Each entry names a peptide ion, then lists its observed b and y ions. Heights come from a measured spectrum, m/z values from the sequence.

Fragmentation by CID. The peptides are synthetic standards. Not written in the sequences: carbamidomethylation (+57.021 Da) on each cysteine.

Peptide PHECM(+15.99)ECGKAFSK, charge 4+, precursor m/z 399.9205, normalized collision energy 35
• m/z 118.06 I 1 b2^2
• m/z 147.11 I 5 y1
• m/z 182.58 I 2 b3^2
• m/z 191.11 I 10 y3^2
• m/z 194.12 I 1 y5^3
• m/z 213.13 I 1 y6^3
• m/z 226.63 I 6 y4^2
• m/z 234.14 I 7 y2
• m/z 235.12 I 62 b2
• m/z 262.60 I 18 b4^2
• m/z 290.68 I 29 y5^2
• m/z 309.48 I 2 y8^3
• m/z 319.19 I 15 y6^2
• m/z 336.12 I 18 b5^2
• m/z 358.50 I 9 y9^3
• m/z 364.16 I 15 b3
• m/z 381.21 I 21 y3
• m/z 382.48 I 15 b9^3
• m/z 399.20 I 1 y7^2
• m/z 400.64 I 1 b6^2
• m/z 406.16 I 4 b10^3
• m/z 452.25 I 17 y4
• m/z 454.85 I 100 y11^3
• m/z 455.18 I 100 b11^3
• m/z 463.72 I 69 y8^2
• m/z 480.65 I 6 b7^2
• m/z 484.19 I 5 b12^3
• m/z 500.54 I 9 y12^3
• m/z 509.16 I 4 b8^2
• m/z 524.19 I 17 b4
• m/z 537.24 I 59 y9^2
• m/z 573.21 I 2 b9^2
• m/z 580.35 I 2 y5
• m/z 608.73 I 6 b10^2
• m/z 617.26 I 7 y10^2
• m/z 637.37 I 3 y6
• m/z 671.23 I 5 b5
• m/z 682.27 I 10 b11^2
• m/z 797.40 I 1 y7
• m/z 800.27 I 1 b6
• m/z 926.44 I 1 y8
• m/z 960.30 I 1 b7
• m/z 1017.32 I 1 b8

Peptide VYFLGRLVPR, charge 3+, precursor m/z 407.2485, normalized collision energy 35
• m/z 175.12 I 1 y1
• m/z 186.12 I 1 y3^2
• m/z 242.67 I 1 y4^2
• m/z 263.14 I 11 b2
• m/z 272.17 I 2 y2
• m/z 320.72 I 1 y5^2
• m/z 349.23 I 4 y6^2
• m/z 368.71 I 1 b6^2
• m/z 371.24 I 1 y3
• m/z 410.21 I 1 b3
• m/z 425.25 I 1 b7^2
• m/z 474.79 I 1 b8^2
• m/z 479.30 I 100 y8^2
• m/z 484.32 I 1 y4
• m/z 523.29 I 1 b4
• m/z 523.31 I 1 b9^2
• m/z 560.83 I 11 y9^2
• m/z 640.43 I 1 y5
• m/z 697.45 I 1 y6
• m/z 736.41 I 1 b6
• m/z 849.50 I 1 b7

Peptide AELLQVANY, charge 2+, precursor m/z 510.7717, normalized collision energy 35
• m/z 182.08 I 19 y1
• m/z 201.09 I 4 b2
• m/z 296.12 I 18 y2
• m/z 314.17 I 11 b3
• m/z 367.16 I 62 y3
• m/z 427.26 I 32 b4
• m/z 466.23 I 90 y4
• m/z 555.31 I 100 b5
• m/z 594.29 I 39 y5
• m/z 654.38 I 95 b6
• m/z 707.37 I 7 y6
• m/z 725.42 I 24 b7
• m/z 820.46 I 4 y7
• m/z 839.46 I 36 b8
• m/z 949.50 I 1 y8

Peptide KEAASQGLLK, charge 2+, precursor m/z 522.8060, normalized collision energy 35
• m/z 147.11 I 1 y1
• m/z 244.13 I 2 b5^2
• m/z 258.14 I 8 b2
• m/z 260.20 I 12 y2
• m/z 308.16 I 1 b6^2
• m/z 323.20 I 2 y6^2
• m/z 329.18 I 7 b3
• m/z 336.67 I 1 b7^2
• m/z 358.72 I 1 y7^2
• m/z 373.28 I 4 y3
• m/z 393.21 I 4 b8^2
• m/z 394.24 I 2 y8^2
• m/z 400.22 I 8 b4
• m/z 430.30 I 14 y4
• m/z 449.75 I 7 b9^2
• m/z 487.25 I 7 b5
• m/z 558.36 I 4 y5
• m/z 615.31 I 4 b6
• m/z 645.39 I 18 y6
• m/z 672.33 I 5 b7
• m/z 716.43 I 21 y7
• m/z 785.42 I 31 b8
• m/z 787.47 I 73 y8
• m/z 898.50 I 40 b9
• m/z 916.51 I 100 y9